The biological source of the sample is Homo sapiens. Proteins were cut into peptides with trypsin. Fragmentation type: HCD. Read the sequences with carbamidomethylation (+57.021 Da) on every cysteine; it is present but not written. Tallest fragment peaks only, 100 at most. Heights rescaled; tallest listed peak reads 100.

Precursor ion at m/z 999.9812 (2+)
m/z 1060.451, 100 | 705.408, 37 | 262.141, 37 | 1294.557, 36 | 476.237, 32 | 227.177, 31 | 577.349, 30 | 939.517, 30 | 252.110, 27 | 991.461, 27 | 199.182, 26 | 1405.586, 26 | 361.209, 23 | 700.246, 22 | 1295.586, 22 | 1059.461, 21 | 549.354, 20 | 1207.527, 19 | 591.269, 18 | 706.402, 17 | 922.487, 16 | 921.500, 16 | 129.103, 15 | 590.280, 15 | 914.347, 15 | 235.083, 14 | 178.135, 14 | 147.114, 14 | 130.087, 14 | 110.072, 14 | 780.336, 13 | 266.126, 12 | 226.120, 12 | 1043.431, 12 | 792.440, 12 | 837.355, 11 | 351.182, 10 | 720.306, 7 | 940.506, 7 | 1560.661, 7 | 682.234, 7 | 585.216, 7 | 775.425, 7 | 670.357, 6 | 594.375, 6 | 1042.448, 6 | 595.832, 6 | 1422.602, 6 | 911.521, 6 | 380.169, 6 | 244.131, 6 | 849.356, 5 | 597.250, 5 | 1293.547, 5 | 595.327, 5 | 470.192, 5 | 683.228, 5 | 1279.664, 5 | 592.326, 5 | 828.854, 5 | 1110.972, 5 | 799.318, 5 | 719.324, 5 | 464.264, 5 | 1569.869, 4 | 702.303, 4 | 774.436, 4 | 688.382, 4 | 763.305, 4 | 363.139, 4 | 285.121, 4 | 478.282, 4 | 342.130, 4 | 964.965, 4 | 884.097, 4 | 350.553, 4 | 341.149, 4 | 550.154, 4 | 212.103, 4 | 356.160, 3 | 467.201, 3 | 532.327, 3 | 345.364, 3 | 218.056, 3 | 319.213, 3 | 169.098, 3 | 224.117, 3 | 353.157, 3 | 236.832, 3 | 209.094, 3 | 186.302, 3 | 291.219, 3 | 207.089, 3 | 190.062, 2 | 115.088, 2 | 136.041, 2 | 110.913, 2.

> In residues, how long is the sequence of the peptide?
Length: 17 residues.

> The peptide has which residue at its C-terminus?
Lysine, i.e. K.

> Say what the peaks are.
m/z 1060.45: y9
m/z 705.41: b6
m/z 262.14: y2
m/z 1294.56: y11
m/z 476.24: y4
m/z 227.18: b2
m/z 577.35: b5
m/z 939.52: b8
m/z 252.11: int. NH
m/z 991.46: prec-NH3(2+)
m/z 199.18: a2
m/z 1405.59: y12-NH3
m/z 361.21: y3
m/z 700.25: int. PNEEN[Deamidated]D
m/z 549.35: a5
m/z 1207.53: y10
m/z 591.27: y5
m/z 922.49: b8-NH3
m/z 921.50: b8-H2O
m/z 129.10: y1-H2O
m/z 147.11: y1
m/z 130.09: y1-NH3
m/z 110.07: imm(H)
m/z 780.34: y13(2+)
m/z 266.13: int. HQ
m/z 1043.43: y9-NH3
m/z 792.44: b7
m/z 837.36: y14(2+)
m/z 351.18: int. VNH
m/z 720.31: y6
m/z 585.22: int. PNEEN[Deamidated]
m/z 775.43: b7-NH3
m/z 1042.45: y9-H2O
m/z 1422.60: y12
m/z 911.52: a8
m/z 380.17: int. NHQ
m/z 244.13: y2-H2O
m/z 849.36: y7
m/z 470.19: int. PNEE
m/z 1279.66: b11
m/z 828.85: y14-NH3(2+)
m/z 464.26: int. LVNH
m/z 702.30: y6-H2O
m/z 774.44: b7-H2O
m/z 688.38: b6-NH3
m/z 341.15: int. PNE
m/z 212.10: int. PN
m/z 467.20: int. NHQS
m/z 224.12: int. NH-CO
m/z 353.16: int. HQS

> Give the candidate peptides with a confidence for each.
ILVNHQSFPNEEN[Deamidated]DVDK (secure)

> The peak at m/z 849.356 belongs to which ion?
Ion y7 is the peak at m/z 849.356: the last 7 residues (EENDVDK), charge 1+.

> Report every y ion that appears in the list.
y1, y2, y3, y4, y5, y6, y7, y9, y10, y11, y12, y13 and y14.

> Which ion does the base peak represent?
Ion y9 is the peak at m/z 1060.451: the last 9 residues (PNEENDVDK), charge 1+.